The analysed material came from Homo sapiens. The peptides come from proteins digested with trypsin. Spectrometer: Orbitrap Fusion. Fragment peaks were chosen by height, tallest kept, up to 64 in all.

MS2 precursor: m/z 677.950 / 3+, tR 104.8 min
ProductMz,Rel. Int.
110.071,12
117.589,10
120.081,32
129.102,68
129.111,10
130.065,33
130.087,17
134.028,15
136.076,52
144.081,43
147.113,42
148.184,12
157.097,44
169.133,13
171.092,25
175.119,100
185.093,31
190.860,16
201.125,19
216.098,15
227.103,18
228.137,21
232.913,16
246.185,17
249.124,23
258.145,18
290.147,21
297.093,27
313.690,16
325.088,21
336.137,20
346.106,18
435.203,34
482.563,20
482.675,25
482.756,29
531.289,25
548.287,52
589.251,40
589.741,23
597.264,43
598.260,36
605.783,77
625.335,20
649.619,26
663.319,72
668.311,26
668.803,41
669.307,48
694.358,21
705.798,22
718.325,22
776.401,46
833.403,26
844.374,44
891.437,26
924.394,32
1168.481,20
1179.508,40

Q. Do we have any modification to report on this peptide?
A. Yes, the following: carboxymethylation on C3, carboxymethylation on C9 and carboxymethylation on C15.

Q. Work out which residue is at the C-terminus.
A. Residue: arginine (R).

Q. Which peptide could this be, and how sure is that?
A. SPC[Carboxymethyl]YIDKDC[Carboxymethyl]DLDIVC[Carboxymethyl]R (0.99)

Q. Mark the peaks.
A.
  175.119 y1
  336.137 y2
  435.203 y3
  548.287 y4
  663.319 y5
  776.401 y6
  891.437 y7
  705.798 y11^2
  924.394 y14^2
  185.093 b2
  346.106 b3
  157.097 a2
  136.076 immonium Y

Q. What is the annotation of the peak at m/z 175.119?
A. The ion at m/z 175.119 is y1, corresponding to the last residue (R), charge 1+.

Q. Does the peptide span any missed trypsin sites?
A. It contains 1, located after K7.